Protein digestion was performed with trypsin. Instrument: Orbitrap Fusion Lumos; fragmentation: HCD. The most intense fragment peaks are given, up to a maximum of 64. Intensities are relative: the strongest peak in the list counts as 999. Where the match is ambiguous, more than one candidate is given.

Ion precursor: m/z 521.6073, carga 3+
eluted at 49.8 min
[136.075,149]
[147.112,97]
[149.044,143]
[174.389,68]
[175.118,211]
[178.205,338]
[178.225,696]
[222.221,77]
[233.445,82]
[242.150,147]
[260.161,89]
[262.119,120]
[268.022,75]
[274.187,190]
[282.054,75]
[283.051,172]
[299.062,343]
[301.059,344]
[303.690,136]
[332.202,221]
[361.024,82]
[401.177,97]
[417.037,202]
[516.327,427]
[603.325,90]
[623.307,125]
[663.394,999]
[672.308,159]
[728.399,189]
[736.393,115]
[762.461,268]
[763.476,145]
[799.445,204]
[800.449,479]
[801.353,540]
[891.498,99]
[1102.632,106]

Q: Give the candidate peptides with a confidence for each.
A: LGHGSYGEVFK[GG]VR
Chance of being right: 99%

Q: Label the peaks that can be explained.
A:
175.118,y1 +R
274.187,y2 +V
516.327,y3 +K[GG]
663.394,y4 +F
332.202,y4^2
762.461,y5 +V
891.498,y6 +E
672.308,b7
801.353,b8 +E
401.177,b8^2
136.075,immonium Y

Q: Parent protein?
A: Membrane-associated tyrosine- and threonine-specific cdc2-inhibitory kinase (PKMYT1, Q99640), residues 116 to 128.

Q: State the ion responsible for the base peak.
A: Ion y4 is the peak at m/z 663.394: the last 4 residues (FKVR), charge 1+.

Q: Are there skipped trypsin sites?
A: Count: 0.

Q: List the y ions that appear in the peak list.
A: y1, y2, y3, y4, y5 and y6.